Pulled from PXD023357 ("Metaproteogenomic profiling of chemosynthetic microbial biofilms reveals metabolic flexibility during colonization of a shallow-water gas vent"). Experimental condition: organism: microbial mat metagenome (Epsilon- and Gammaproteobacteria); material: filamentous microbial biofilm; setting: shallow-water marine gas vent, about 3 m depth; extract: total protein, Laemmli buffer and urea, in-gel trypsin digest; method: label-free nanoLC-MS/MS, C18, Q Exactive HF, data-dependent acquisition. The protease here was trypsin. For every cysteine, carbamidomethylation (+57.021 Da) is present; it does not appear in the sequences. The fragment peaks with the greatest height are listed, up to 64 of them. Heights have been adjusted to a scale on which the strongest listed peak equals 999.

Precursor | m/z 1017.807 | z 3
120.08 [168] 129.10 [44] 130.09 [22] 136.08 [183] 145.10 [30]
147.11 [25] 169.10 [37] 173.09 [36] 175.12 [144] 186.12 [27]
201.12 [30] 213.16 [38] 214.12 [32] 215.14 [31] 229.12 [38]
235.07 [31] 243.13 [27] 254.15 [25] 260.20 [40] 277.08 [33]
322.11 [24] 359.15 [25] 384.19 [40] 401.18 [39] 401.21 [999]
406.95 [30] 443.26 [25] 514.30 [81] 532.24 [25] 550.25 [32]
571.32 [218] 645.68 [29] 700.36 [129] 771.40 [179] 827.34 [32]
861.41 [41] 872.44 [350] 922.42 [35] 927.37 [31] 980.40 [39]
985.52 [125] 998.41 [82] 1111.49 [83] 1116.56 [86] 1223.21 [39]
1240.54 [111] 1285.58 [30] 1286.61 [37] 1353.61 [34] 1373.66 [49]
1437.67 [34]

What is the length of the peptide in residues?
The peptide has 28 residues.

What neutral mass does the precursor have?
Computed: 3050.399 Da. Method: (m/z − 1.00728) × 3.

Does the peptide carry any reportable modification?
Yes. Modification list: oxidation on M7 and oxidation on M18.

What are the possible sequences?
#1 TAYDVTM(+15.99)EALEIGGFSSM(+15.99)MITAEGIPER	0.95

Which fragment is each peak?
120.08 (immonium F) | 136.08 (immonium Y) | 145.10 (a2) | 173.09 (b2) | 175.12 (y1) | 201.12 (internal VT) | 215.14 (internal IT) | 235.07 (internal SM(+15.99)) | 243.13 (internal LE) | 277.08 (internal M(+15.99)E) | 322.11 (internal SSM(+15.99)) | 359.15 (internal TAEG) | 384.19 (y3-NH3) | 401.21 (y3) | 514.30 (y4) | 532.24 (b5-H2O) | 550.25 (b5) | 571.32 (y5) | 700.36 (y6) | 771.40 (y7) | 872.44 (y8) | 927.37 (b8) | 980.40 (b9-H2O) | 985.52 (y9) | 998.41 (b9) | 1111.49 (b10) | 1116.56 (y10) | 1240.54 (b11) | 1353.61 (b12) | 1373.66 (y13-CH4SO) | 1437.67 (y13)

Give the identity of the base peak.
The ion y3 gives the peak at m/z 401.21; it corresponds to the last 3 residues (PER), charge 1+.

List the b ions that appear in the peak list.
b2, b5, b8, b9, b10, b11 and b12.